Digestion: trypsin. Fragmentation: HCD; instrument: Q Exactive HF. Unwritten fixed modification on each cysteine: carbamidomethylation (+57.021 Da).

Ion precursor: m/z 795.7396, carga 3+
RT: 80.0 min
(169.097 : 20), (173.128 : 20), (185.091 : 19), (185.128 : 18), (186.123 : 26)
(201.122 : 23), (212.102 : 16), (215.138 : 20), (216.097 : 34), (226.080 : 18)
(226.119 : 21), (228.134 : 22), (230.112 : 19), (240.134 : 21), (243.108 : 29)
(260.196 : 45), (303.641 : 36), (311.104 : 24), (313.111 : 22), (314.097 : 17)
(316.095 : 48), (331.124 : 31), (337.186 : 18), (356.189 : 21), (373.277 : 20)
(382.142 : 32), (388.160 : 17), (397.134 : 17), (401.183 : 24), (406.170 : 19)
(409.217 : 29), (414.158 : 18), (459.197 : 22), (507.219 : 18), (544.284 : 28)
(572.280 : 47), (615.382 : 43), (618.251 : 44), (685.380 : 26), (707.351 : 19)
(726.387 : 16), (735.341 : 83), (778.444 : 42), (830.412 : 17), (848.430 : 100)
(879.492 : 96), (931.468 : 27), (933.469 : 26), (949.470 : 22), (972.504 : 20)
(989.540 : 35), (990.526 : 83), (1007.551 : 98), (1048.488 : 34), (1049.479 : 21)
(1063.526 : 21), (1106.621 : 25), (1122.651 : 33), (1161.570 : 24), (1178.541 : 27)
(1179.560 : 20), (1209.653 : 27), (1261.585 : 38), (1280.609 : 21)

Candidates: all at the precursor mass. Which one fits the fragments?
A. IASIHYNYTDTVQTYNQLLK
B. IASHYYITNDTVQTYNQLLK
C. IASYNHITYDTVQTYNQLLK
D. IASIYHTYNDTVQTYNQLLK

Final answer: B, IASHYYITNDTVQTYNQLLK.

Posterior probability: 99%
Peaks accounted for:
848.430 b7
1007.551 y8
879.492 y7
735.341 b6
990.526 y8-NH3
572.280 b5
260.196 y2
615.382 y5
778.444 y6
1261.585 b11-H2O
989.540 y8-H2O
216.097 TN internal
331.124 TND internal
409.217 b4
243.108 NQ internal
544.284 a5
931.468 b8-H2O
1178.541 b10
1106.621 y9
201.122 TV internal
228.134 VQ internal
949.470 b8
313.111 TND-H2O internal
459.197 ASHY internal
356.189 NQL internal
1063.526 b9
173.128 TV-CO internal
373.277 y3
215.138 IT internal
230.112 QT internal
406.170 YNQ internal
707.351 a6
507.219 QTYN internal
185.128 b2
388.160 SHY internal
830.412 b7-H2O
212.102 QT-H2O internal